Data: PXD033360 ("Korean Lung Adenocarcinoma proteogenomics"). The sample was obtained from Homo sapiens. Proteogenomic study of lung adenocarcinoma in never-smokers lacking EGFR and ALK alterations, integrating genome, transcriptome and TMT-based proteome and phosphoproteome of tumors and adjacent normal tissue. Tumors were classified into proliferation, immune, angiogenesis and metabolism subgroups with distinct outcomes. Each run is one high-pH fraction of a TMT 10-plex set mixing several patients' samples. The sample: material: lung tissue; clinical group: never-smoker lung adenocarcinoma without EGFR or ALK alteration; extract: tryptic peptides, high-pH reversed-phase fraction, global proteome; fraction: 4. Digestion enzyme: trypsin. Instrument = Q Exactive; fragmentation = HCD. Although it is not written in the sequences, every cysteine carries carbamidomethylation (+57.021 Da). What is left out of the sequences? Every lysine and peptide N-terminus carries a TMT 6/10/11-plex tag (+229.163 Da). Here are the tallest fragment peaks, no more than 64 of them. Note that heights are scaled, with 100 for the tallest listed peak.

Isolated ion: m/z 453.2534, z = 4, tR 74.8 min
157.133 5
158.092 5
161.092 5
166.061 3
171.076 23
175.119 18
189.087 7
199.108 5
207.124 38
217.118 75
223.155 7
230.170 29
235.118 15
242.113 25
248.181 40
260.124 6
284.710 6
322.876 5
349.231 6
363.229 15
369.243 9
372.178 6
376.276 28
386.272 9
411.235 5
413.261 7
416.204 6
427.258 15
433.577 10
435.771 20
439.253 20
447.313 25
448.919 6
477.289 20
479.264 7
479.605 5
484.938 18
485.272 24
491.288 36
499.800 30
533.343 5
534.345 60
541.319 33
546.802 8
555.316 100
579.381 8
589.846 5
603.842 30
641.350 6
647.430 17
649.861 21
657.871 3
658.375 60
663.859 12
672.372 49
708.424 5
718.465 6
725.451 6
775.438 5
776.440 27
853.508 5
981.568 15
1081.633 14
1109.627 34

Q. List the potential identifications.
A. RPLEQQQPHHIPT
Conf.: 99%

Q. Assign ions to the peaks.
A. y(2) +PT (217.118), b(1) +R (386.272), b(4) +PLE (725.451), b(4)(2+) (363.229), b(5) +Q (853.508), b(5)(2+) (427.258), b(6) +Q (981.568), b(6)(2+) (491.288), b(7) +Q (1109.627), b(7)(2+) (555.316), b(8)(2+) +P (603.842), b(9)(2+) +H (672.372), y(2)-H2O (199.108), b(3)-NH3 (579.381), b(4)-NH3 (708.424), b(7)-NH3(2+) (546.802), b(9)-NH3(2+) (663.859), a(7) (1081.633), PHH internal (372.178), cleaved tag (230.170)

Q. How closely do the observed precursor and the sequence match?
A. theoretical_mz=453.2535; error=-0.2 ppm.